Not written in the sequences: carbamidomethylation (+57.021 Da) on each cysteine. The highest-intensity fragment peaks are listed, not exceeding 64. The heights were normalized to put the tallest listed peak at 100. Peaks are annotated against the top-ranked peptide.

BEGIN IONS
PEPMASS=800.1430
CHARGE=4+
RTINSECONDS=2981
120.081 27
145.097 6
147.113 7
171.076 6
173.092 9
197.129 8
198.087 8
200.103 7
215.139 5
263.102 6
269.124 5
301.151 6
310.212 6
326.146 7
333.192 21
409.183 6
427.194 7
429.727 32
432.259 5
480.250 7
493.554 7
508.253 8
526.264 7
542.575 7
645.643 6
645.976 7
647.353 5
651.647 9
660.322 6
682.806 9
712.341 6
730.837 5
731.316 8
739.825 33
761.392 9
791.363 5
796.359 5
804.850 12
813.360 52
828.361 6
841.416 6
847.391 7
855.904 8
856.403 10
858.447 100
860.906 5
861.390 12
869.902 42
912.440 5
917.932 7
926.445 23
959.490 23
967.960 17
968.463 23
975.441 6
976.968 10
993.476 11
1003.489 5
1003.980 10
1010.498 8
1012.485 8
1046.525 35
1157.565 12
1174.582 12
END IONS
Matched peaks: 147.113 y1 +K | 333.192 y2 +W | 432.259 y3 +V | 647.353 y5 +NT | 761.392 y6 +N | 858.447 y7 +P | 429.727 y7^2 | 959.490 y8 +T | 480.250 y8^2 | 1046.525 y9 +S | 1174.582 y10 +Q | 263.102 b2 +FD | 828.361 b7 | 682.806 b11^2 | 739.825 b12^2 +N | 493.554 b12^3 | 813.360 b13^2 +F | 542.575 b13^3 | 869.902 b14^2 +L | 926.445 b15^2 +L | 976.968 b16^2 +T | 651.647 b16^3 | 1012.485 b17^2 +A | 841.416 y7-NH3 | 1157.565 y10-NH3 | 731.316 b12-NH3^2 | 804.850 b13-NH3^2 | 861.390 b14-NH3^2 | 917.932 b15-NH3^2 | 967.960 b16-H2O^2 | 968.463 b16-NH3^2 | 1003.489 b17-H2O^2 | 1003.980 b17-NH3^2 | 145.097 int. TA-CO | 173.092 int. TA | 197.129 int. LT-H2O | 200.103 int. AQ | 215.139 int. LT | 301.151 int. GN(+0.98)K | 326.146 int. PNN | 427.194 int. TPNN | 526.264 int. PNNTV | 712.341 int. PNNTVW | 120.081 immonium F
Plausible peptides:
1) FDGN(+0.98)KQHFFNQNFLLTAQSTPNNTVWK: 0.65
2) FDGNKQ(+0.98)HFFNQNFLLTAQSTPNNTVWK: 0.30
These differ only in where the modification sits.
Source protein: NTF2-related export protein 2 (NXT2, Q9NPJ8)

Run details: Taxon: Homo sapiens. Enzyme: trypsin. For these spectra the fragmentation method was HCD.